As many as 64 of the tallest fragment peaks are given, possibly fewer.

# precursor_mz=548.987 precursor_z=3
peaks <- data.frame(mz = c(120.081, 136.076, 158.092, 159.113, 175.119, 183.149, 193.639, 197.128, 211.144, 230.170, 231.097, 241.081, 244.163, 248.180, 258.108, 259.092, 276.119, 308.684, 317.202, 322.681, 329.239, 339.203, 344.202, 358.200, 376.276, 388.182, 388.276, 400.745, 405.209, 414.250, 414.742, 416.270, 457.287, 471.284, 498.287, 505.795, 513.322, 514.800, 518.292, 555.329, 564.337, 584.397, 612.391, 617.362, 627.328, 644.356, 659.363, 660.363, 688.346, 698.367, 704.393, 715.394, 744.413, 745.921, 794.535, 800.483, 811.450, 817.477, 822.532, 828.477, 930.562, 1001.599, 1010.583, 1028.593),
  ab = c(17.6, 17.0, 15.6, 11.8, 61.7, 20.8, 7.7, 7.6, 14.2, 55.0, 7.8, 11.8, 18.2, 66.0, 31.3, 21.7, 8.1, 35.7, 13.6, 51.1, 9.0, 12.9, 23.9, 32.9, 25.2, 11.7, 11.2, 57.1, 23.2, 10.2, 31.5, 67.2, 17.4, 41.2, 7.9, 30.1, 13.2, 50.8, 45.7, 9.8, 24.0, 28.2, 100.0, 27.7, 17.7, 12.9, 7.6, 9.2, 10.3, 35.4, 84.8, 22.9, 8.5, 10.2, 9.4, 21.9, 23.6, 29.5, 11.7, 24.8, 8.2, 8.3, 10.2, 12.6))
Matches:
- [+229.1629]-IEENILSSELLR (confidence 0.90)
Elemental formula: C69[13C]4H126N17[15N]O24; Calculated monoisotopic mass: 1643.9297 Da; Intensity explained: 21%; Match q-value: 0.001; Precursor neutral mass: 1643.939 Da; Residues the ladder does not order: I1-N4, S8-L11
Peak assignments: y1-NH3+ = 158.092 | y1+ = 175.119 | whole tag = 230.170 | y5+ = 617.362 | y6+ = 704.393 | b5-NH3+ = 811.450 | y7+ = 817.477 | y8+ = 930.562 | b7-H2O+ = 1010.583 | b7+ = 1028.593

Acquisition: The sample was obtained from Homo sapiens. Experimental condition: material: lung tissue; clinical group: never-smoker lung adenocarcinoma without EGFR or ALK alteration; extract: tryptic peptides, high-pH reversed-phase fraction, global proteome; fraction: 11. Digest: trypsin. Data were collected with HCD fragmentation on Q Exactive.